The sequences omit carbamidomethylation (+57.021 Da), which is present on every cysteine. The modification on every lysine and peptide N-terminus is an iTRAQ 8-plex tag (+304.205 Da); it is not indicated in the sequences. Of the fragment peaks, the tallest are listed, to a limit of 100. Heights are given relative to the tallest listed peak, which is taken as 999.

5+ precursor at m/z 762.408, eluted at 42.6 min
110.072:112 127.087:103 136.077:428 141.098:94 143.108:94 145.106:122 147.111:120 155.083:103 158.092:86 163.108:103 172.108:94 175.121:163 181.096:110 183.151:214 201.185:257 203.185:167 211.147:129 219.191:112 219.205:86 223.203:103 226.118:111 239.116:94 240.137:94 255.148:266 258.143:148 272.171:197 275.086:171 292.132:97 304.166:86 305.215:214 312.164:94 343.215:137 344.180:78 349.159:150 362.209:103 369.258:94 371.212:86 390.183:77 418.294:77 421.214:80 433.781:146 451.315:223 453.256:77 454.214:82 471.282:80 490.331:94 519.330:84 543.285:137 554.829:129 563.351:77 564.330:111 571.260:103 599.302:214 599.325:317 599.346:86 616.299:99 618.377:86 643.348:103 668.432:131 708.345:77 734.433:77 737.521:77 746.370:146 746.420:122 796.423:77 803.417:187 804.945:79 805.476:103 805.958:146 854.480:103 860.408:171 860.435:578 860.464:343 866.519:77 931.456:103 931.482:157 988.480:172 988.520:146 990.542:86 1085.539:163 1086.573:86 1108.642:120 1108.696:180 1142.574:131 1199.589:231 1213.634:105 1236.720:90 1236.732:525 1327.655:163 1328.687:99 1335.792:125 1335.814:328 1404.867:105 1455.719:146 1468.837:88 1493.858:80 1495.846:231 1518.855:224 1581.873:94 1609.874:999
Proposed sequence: KELEQVCNPIISGLYQGAGGPGAGGFGAQAPR - high, 99%
Matched intensity: 48%; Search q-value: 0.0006; Protein: Heat shock protein family A (Hsp70) member 1B (LOC105260573, A0ABI7Y0D6); Residues: 597-628; Residues the ladder does not order: P9-Y15, G17-A18, G25-F26, G27-Q29
What each peak is:
175.121	y1
272.171	y2
343.215	y3
172.108	y3(2+)
599.325	y6
803.417	y8
860.435	y9
931.482	y10
988.480	y11
1085.539	y12
543.285	y12(2+)
1142.574	y13
1199.589	y14
1327.655	y16
1455.719	y17
737.521	b1
369.258	b1(2+)
433.781	b2(2+)
490.331	b3(2+)
1108.696	b4
1236.732	b5
1335.814	b6
1495.846	b7
1609.874	b8
158.092	y1-NH3
255.148	y2-NH3
453.256	y4-H2O
127.087	internal GP-CO
155.083	internal GP
226.118	internal PGA
292.132	internal YQ
136.077	Imm-Y
305.215	intact tag

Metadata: The sample originates from Felis catus. Digestion: trypsin. Recorded on TripleTOF 5600.